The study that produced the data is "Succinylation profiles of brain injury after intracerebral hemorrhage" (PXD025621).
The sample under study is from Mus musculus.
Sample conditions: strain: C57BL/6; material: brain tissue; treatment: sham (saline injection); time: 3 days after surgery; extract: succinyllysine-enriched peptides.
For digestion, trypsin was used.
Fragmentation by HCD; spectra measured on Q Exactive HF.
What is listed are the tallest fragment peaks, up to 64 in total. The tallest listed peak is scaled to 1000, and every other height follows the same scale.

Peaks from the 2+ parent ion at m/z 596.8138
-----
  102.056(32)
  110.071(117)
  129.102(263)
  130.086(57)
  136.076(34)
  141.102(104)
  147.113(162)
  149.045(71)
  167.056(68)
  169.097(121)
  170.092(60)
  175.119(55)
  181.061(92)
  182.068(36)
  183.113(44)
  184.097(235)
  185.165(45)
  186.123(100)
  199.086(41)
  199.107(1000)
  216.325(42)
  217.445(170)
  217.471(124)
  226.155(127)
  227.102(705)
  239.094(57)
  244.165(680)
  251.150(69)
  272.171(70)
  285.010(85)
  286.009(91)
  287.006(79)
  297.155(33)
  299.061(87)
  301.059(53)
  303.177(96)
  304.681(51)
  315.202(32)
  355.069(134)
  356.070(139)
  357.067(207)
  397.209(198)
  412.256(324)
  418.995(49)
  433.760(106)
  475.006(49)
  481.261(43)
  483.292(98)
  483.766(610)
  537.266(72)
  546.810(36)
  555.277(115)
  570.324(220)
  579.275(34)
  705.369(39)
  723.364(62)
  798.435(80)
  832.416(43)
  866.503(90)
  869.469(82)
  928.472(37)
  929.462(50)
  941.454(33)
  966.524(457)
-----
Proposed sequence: PEPAK(succ)SAPAPK, secure, 99%
Calculated monoisotopic mass: 1191.6136 Da; Explained intensity: 62%; Backbone bonds with an ion: 9 of 10; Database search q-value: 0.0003; Observed mass: 1191.613 Da; Stretches of unproven order: P1-E2
Labelled peaks: 102.056 immonium E, 129.102 y1-H2O, 130.086 y1-NH3, 141.102 internal-PA-CO, 147.113 y1, 169.097 internal-PA, 199.107 a2, 226.155 y2-H2O, 227.102 b2, 244.165 y2, 315.202 y3, 397.209 internal-PAK(succ), 412.256 y4, 483.292 y5, 483.766 y9²⁺, 555.277 internal-PAK(succ)SA, 570.324 y6, 798.435 y7, 869.469 y8, 966.524 y9